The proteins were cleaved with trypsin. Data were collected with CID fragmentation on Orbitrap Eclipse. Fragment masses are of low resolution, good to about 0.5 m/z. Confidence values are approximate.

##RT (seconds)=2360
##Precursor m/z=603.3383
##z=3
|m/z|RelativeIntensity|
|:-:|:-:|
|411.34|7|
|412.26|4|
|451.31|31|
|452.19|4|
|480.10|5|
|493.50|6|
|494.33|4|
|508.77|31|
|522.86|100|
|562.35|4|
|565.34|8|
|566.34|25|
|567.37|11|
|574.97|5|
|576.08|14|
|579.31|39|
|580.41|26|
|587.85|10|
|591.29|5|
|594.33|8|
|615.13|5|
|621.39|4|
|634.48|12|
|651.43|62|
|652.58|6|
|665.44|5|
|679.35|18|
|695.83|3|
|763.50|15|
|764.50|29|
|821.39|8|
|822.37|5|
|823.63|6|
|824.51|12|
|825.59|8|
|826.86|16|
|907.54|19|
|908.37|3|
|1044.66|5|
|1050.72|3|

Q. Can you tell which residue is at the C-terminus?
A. K = lysine.

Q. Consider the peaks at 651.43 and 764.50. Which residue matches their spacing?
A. Spacing 113.07 -> leucine or isoleucine (L/I), residue mass 113.08.

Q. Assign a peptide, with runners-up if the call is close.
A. (tmtpro)-ITDESGHLAEK(tmtpro)
ID confidence: secure, 99%

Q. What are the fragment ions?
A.
451.31  y1 or y5^2
480.10  y6^2
522.86  b7^2
562.35  y2-18
579.31  b8^2
580.41  y2
587.85  y8^2
615.13  b9^2
634.48  b3
651.43  y3
652.58  y3 M+1
679.35  b10^2
695.83  y10^2
763.50  b4
764.50  y4
907.54  b6
908.37  b6 M+1
1044.66  b7

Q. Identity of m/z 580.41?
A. m/z 580.41 is assigned as y2, that is, the last 2 residues (EK), charge 1+.

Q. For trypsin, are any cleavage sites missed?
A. No missed cleavages.